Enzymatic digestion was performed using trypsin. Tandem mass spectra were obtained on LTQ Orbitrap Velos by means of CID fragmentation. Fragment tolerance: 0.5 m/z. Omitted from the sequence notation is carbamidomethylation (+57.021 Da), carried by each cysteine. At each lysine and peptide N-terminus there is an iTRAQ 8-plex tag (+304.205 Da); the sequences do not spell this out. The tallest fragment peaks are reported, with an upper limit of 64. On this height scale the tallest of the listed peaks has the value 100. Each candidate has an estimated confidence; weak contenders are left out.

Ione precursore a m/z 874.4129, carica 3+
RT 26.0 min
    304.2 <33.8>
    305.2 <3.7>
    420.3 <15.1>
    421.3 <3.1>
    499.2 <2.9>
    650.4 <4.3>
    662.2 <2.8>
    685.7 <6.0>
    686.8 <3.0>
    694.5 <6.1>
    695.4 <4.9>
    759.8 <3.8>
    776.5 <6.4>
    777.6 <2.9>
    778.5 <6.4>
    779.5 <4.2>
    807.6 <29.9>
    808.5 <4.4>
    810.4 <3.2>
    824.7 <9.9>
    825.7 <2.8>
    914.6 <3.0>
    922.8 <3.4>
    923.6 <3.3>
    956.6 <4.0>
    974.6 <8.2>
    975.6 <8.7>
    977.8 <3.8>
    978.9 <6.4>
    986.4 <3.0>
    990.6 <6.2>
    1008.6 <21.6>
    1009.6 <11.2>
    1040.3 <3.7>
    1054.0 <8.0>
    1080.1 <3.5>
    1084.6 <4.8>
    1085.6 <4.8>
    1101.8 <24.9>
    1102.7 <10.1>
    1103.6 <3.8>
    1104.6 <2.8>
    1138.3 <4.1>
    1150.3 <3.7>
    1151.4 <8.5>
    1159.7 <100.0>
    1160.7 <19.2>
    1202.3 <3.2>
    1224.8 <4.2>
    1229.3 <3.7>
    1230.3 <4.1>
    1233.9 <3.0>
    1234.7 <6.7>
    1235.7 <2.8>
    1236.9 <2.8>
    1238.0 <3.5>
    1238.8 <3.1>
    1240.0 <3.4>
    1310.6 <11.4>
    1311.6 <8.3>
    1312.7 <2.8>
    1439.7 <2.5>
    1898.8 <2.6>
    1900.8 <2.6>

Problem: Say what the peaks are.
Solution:
y2 +ER: 304.2
y6: 776.5
y8 +PT: 974.6
y11^2+ +QRE: 694.5
y13^2+ +PE: 807.6
y15^2+ +TE: 922.8
y16^2+ +Q: 986.4
y18^2+ +TE: 1101.8
b1 +D: 420.3
b3 +TE: 650.4
b4 +Q: 778.5
b6 +TE: 1008.6
b8 +PE: 1234.7
b11^2+ +QRE: 824.7
b17^2+: 1159.7
y4-NH3: 499.2
y8-H2O: 956.6
b6-H2O: 990.6
b17-NH3^2+: 1151.4
b1 isotope: 421.3
y6 isotope: 777.6
b4 isotope: 779.5
b6 isotope: 1009.6
b8 isotope: 1235.7

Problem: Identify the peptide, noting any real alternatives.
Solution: DTEQTEPEQREPTPYPDER [0.99]

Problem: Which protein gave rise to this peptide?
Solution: Microtubule-associated protein 1A (Map1a, P34926, Rattus norvegicus), residues 1911 to 1929; the same sequence is also encoded elsewhere (other genes: 1).